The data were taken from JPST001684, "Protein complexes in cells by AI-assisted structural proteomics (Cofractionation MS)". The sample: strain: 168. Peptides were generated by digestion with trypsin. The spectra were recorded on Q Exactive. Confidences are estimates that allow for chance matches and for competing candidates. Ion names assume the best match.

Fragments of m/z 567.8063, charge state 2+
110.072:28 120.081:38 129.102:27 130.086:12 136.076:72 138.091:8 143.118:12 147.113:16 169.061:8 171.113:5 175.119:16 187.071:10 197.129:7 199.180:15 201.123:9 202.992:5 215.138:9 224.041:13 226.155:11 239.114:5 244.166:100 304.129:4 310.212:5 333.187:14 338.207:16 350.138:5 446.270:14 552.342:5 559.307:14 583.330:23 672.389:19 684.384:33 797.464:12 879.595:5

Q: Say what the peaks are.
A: 129.102 y1-H2O; 130.086 y1-NH3; 136.076 Y immonium; 147.113 y1; 169.061 b2-H2O; 187.071 b2; 201.123 int(LS); 226.155 y2-H2O; 244.166 y2; 350.138 b3; 559.307 y5; 672.389 y6

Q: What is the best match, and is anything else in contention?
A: EGYLLSLDPK [near certain]